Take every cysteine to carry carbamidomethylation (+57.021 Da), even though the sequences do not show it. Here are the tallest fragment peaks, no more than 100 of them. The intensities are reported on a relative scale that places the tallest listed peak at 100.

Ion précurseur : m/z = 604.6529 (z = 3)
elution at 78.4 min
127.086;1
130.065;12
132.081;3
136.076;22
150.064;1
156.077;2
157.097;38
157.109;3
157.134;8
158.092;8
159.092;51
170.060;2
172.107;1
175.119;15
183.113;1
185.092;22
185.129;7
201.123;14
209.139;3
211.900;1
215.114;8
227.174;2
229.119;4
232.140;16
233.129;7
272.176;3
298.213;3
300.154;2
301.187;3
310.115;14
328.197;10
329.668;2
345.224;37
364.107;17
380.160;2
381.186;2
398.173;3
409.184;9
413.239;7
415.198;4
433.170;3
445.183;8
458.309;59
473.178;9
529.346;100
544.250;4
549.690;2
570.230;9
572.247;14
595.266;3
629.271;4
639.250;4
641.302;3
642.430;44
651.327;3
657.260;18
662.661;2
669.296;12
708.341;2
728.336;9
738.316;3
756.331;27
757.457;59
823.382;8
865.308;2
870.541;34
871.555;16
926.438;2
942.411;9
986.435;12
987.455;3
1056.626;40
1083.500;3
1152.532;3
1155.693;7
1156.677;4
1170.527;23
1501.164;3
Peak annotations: 136.08 Imm-Y, 157.10 a2+, 157.11 y1-H2O+, 157.13 int IA-CO, 158.09 y1-NH3+, 159.09 Imm-W, 175.12 y1+, 185.09 b2+, 185.13 int IA, 201.12 int LD-CO, 215.11 y2-NH3+, 227.17 int IL, 229.12 int LD, 232.14 y2+, 298.21 int IAI, 300.15 int DIA, 310.12 int GDH, 328.20 y3-NH3+, 345.22 y3+, 409.18 int GDHV, 413.24 int LDIA, 415.20 int WLD, 433.17 int PYGD, 458.31 y4+, 473.18 int YGDH, 529.35 y5+, 570.23 int PYGDH, 629.27 a6+, 639.25 b6-H2O+, 642.43 y6+, 657.26 b6+, 669.30 int PYGDHV, 728.34 a7+, 738.32 b7-H2O+, 756.33 b7+, 757.46 y7+, 870.54 y8+, 871.56 y8+ isotope, 942.41 b8+, 1056.63 y9+, 1155.69 y10+, 1156.68 y10+ isotope, 1170.53 b10+
Peptide call: SPYGDHVWLDIAILGR
Probability correct: 99%
Could also be: none close
Modified residues: none
Chemical formula: C84H126N22O23
Precursor mass error: +0.1 ppm
Share of listed intensity explained: 85%
Bonds covered: 11 of 15
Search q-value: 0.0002
Protein match: Fumarate reductase flavoprotein subunit (frdA, O06913)
Residues: 320-335
Neutral mass: 1810.937 Da

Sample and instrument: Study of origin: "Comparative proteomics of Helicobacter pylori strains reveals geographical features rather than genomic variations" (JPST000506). Bacterial cell lysates digested with trypsin, with phosphopeptide analysis; LC-MS/MS on Q Exactive and TripleTOF 5600 instruments. Sample details: organism: Helicobacter pylori. Proteolysis: trypsin.